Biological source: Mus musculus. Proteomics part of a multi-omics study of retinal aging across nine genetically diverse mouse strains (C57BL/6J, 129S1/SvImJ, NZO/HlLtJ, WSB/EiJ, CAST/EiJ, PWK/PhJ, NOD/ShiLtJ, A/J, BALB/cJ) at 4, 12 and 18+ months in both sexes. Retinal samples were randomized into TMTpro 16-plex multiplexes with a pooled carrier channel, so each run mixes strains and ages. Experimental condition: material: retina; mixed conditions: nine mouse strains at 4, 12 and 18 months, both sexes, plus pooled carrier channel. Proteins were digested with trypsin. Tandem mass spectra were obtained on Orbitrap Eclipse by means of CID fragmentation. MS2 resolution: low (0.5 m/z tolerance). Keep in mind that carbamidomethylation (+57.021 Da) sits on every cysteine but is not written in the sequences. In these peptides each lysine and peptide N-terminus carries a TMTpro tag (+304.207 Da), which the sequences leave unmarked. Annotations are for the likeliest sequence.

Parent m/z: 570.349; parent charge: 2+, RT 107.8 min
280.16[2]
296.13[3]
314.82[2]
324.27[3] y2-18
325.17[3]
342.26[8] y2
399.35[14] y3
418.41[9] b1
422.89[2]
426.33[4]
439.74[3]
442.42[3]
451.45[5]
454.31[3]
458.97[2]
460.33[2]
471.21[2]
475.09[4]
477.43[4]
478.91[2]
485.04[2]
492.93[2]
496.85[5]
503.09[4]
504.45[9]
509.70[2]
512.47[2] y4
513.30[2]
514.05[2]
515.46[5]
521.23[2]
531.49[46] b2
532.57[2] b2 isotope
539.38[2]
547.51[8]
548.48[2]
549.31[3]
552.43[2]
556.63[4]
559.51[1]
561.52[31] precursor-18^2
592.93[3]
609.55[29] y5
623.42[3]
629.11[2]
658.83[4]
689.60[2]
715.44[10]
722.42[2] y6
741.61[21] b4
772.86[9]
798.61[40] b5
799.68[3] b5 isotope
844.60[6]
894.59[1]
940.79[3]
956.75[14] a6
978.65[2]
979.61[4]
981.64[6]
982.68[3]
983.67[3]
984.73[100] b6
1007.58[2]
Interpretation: LIPLGWH - near certain, 99%
Modifications: only the fixed ones | Elemental formula: C50[13C]7H87N11[15N]2O11 | Calculated mass: 1138.6824 Da | Cleavages seen: 6 of 6 | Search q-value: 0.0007 | Source protein: Retinoschisin (Rs1, Q9Z1L4) | Organism: Mus musculus | Measured neutral mass: 1138.683 Da | Cleavage: one end was not made by the enzyme | Order not shown by the fragments: none